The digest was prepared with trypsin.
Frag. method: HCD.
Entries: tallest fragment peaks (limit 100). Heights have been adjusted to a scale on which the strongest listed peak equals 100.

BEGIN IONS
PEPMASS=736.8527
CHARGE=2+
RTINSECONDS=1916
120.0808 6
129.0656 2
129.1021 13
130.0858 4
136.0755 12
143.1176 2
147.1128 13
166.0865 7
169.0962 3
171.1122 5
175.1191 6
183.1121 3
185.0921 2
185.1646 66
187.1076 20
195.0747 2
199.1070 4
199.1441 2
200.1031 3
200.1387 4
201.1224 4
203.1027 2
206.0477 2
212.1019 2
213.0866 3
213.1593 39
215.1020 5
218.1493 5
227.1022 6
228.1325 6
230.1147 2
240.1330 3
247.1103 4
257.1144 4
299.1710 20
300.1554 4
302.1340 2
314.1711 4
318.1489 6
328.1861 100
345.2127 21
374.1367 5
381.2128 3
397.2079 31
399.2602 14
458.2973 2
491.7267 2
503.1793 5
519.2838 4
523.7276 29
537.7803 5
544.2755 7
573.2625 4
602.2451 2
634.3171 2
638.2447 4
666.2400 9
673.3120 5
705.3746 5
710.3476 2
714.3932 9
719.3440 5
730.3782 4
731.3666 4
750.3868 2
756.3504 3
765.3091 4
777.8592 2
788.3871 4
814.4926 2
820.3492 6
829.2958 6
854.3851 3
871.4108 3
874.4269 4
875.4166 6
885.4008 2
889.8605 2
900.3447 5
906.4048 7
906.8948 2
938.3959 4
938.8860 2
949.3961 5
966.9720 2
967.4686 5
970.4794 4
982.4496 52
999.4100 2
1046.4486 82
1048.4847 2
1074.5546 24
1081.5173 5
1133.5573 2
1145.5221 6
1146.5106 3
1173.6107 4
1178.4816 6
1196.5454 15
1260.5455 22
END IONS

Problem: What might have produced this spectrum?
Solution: LVDVPEM[Oxidation]EYYAK
How sure: 0.99

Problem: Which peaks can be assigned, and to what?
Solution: 129.1021 y1-H2O, 130.0858 y1-NH3, 136.0755 Y immonium, 147.1128 y1, 185.1646 a2, 187.1076 VD-CO internal, 199.1070 PE-CO internal, 200.1387 y2-H2O, 201.1224 y2-NH3, 213.1593 b2, 215.1020 VD internal, 218.1493 y2, 227.1022 PE internal, 314.1711 VDV internal, 328.1861 b3, 374.1367 PEM[Oxidation] internal, 381.2128 y3, 491.7267 y8-CH4SO++, 503.1793 PEM[Oxidation]E internal, 523.7276 y8++, 544.2755 y4, 573.2625 y9++, 666.2400 PEM[Oxidation]EY internal, 673.3120 y5, 756.3504 y6-CH4SO, 820.3492 y6, 885.4008 y7-CH4SO, 949.3961 y7, 982.4496 y8-CH4SO, 1046.4486 y8, 1081.5173 y9-CH4SO, 1145.5221 y9, 1196.5454 y10-CH4SO, 1260.5455 y10

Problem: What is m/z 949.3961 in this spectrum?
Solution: Peak at m/z 949.3961, assigned y7: the last 7 residues (EMEYYAK), charge 1+.